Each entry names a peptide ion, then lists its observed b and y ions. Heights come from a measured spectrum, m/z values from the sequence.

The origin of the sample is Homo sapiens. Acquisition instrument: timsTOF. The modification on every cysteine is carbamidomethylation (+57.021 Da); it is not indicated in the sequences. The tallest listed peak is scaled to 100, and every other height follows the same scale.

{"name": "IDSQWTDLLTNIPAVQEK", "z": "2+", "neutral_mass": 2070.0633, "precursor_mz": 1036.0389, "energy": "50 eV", "peaks": {"671.37": [100, "y6"],"1287.62": [90, "b11"],"1112.63": [71, "y10"],"1225.72": [52, "y11"],"630.29": [48, "b5"],"1340.74": [13, "y12"]}}

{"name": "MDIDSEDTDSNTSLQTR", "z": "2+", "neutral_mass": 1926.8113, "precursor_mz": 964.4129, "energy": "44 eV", "peaks": {"517.31": [100, "y4"],"247.07": [98, "b2"],"806.29": [66, "b7"],"907.33": [55, "b8"],"1122.54": [11, "y10"]}}

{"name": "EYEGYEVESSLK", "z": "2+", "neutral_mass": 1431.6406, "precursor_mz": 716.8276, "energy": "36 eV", "peaks": {"293.11": [100, "b2"],"434.26": [89, "y4"],"422.16": [82, "b3"],"954.48": [65, "y8"],"1011.50": [60, "y9"],"1140.54": [46, "y10"],"791.41": [44, "y7"],"563.30": [38, "y5"],"662.37": [27, "y6"]}}